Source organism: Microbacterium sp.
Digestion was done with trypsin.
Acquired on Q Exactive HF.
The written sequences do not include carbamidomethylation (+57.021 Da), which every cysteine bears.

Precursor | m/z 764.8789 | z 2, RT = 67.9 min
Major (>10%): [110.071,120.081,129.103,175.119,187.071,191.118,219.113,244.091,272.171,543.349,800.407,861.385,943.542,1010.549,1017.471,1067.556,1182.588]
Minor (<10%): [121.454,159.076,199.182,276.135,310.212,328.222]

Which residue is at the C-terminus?
R, arginine.

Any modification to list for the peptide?
No reportable modification.

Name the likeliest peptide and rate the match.
AFQDGPLPSGWTPR - 99%

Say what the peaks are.
175.119 y1
272.171 y2
800.407 y7
1010.549 y9
1067.556 y10
1182.588 y11
219.113 b2
191.118 a2
244.091 internal-QD
276.135 internal-FQ
120.081 immonium F